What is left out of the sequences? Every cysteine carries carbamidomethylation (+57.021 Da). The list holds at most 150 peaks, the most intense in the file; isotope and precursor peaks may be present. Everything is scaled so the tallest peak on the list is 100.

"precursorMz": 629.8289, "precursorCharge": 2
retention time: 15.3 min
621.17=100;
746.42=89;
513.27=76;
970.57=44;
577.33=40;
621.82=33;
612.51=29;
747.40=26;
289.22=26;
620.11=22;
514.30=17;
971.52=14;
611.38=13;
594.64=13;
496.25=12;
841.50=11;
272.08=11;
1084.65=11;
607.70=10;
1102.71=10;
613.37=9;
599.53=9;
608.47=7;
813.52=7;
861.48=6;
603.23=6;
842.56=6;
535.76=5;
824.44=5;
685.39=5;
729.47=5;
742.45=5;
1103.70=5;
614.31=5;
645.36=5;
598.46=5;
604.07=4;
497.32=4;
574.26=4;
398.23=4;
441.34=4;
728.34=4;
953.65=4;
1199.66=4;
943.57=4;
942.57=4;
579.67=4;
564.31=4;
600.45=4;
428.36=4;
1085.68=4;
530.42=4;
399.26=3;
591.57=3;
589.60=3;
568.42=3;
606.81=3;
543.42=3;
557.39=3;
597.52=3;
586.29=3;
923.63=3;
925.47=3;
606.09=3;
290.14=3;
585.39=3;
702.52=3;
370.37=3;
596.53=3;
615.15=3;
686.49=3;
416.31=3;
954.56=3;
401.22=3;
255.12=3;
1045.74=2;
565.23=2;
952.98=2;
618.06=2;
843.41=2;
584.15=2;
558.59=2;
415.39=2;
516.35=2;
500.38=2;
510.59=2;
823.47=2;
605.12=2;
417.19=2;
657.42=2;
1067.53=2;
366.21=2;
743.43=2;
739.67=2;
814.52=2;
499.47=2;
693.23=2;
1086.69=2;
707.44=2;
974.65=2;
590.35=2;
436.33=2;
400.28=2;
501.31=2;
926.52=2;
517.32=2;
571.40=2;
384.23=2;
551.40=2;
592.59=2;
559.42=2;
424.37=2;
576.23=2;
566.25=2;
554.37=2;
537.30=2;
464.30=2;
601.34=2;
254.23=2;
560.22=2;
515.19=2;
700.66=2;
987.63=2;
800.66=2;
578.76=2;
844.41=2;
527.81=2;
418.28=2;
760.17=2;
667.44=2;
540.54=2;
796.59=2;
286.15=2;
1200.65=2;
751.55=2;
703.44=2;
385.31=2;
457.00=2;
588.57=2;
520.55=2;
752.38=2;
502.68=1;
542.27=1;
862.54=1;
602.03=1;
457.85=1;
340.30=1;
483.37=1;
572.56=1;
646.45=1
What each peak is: y2 at 289.22 | a4 at 370.37 | b4 at 398.23 | y3-NH3 at 401.22 | b5-NH3 at 496.25 | b5-NH3 isotope at 497.32 | b5 at 513.27 | b5 isotope at 514.30 | y5 at 574.26 | precursor-H2O++ at 621.17 | y6 at 645.36 | y6 isotope at 646.45 | b7 at 685.39 | b7 isotope at 686.49 | b8 at 742.45 | b8 isotope at 743.43 | y7 at 746.42 | y7 isotope at 747.40 | b9-H2O at 823.47 | b9-NH3 at 824.44 | b9 at 841.50 | b9 isotope at 842.56 | y8 at 861.48 | y8 isotope at 862.54 | b10 at 970.57 | b10 isotope at 971.52 | b11-NH3 at 1067.53 | b11 at 1084.65 | b11 isotope at 1085.68 | y11 at 1102.71 | y11 isotope at 1103.70
Leading candidate: RGALDTAGVENR, near certain
Modified residues: none
Matched intensity: 52%
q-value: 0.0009
Source protein: Small ribosomal subunit protein uS12 (rpsL, P21472)
Species: Bacillus subtilis
Neutral mass: 1257.643 Da
Order not shown by the fragments: G2-L4

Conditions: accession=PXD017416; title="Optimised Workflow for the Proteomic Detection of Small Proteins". Species sampled: Bacillus subtilis subsp. subtilis str. 168. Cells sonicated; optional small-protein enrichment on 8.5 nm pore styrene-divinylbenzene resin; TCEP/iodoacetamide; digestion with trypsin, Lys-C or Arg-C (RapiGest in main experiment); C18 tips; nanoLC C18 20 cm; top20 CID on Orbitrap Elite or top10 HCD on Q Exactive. Experimental condition: strain: 168 trp+; material: cells (intracellular proteins); extract: Lys-C digest; method: LTQ Orbitrap Elite, CID. The protein sample was treated with trypsin for digestion. Fragmentation technique: CID. Fragment masses are of low resolution, good to about 0.5 m/z.